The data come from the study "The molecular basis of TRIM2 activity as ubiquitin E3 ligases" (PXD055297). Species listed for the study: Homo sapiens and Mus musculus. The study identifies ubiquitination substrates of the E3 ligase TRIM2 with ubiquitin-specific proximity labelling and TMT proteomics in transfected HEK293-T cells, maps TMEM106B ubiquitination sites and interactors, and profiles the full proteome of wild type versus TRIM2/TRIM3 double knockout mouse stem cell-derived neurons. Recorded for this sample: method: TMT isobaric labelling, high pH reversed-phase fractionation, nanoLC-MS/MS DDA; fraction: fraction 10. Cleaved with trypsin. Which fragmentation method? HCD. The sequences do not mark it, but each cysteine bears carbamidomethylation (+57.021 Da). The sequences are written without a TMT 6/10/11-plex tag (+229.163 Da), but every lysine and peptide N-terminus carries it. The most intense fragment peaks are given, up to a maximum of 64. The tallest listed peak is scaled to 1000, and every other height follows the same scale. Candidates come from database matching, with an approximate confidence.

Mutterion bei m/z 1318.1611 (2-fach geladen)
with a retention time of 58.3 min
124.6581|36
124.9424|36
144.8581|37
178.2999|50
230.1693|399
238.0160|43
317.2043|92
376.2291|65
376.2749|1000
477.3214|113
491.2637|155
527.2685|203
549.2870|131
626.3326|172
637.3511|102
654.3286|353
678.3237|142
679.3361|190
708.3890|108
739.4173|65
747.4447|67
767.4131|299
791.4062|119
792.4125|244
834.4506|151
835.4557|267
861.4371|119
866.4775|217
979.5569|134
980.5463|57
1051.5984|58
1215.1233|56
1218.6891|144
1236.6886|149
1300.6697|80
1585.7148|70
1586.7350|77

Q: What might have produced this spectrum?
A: SSSYIVLASNEEETSTACTK (99%)

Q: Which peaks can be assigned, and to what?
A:
230.17 → intact tag
317.20 → b1
376.27 → y1
477.32 → y2
491.26 → b3
626.33 → a4
637.35 → y3
654.33 → b4
708.39 → y4
739.42 → a5
767.41 → b5
792.41 → y5-NH3
866.48 → b6
979.56 → b7
1585.71 → y12

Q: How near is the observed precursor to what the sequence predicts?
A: Computed m/z 1318.1623, giving -0.9 ppm error.

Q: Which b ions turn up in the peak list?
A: b1, b3, b4, b5, b6 and b7.

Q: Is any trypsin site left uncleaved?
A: Missed cleavages: none.

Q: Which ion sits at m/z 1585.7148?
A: The signal at m/z 1585.7148 corresponds to y12, namely the last 12 residues (SNEEETSTACTK), charge 1+.